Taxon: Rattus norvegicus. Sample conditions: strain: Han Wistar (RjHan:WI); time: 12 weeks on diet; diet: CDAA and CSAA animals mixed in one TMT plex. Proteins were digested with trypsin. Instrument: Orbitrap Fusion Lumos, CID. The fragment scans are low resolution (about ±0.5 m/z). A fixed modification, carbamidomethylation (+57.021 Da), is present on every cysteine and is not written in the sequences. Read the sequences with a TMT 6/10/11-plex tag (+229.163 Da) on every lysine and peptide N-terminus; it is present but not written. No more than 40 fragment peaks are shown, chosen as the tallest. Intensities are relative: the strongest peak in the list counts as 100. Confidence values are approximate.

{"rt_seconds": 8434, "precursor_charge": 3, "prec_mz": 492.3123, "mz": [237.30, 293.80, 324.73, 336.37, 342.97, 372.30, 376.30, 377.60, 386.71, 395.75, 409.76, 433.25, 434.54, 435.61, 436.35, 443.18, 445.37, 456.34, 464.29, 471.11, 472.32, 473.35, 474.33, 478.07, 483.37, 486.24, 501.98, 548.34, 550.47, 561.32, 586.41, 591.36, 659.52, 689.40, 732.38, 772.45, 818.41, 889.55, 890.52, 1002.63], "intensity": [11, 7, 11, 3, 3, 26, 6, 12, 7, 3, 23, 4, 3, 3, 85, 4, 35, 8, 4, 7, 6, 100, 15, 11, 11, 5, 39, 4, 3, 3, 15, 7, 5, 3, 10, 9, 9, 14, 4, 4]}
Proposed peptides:
1) GTTITSVLPK | strong, 90%
2) IENVTTVLK | very weak, 10%
Mods: only the fixed ones
Elemental formula: C61[13C]8H121N13[15N]2O19
Calculated mass: 1473.9172 Da
Bonds covered: 4 of 9
Observed mass: 1473.915 Da
Residues the ladder does not order: G1-S6
Fragment assignments (top candidate): 237.30 -> y2²⁺, 293.80 -> y3²⁺, 376.30 -> y1, 395.75 -> b6²⁺, 436.35 -> b7-H2O²⁺, 445.37 -> b7²⁺, 456.34 -> y2-NH3, 473.35 -> y2, 474.33 -> y2+i, 501.98 -> b8²⁺, 550.47 -> b9²⁺, 586.41 -> y3, 772.45 -> y5 or b6-H2O, 889.55 -> b7, 890.52 -> b7+i, 1002.63 -> b8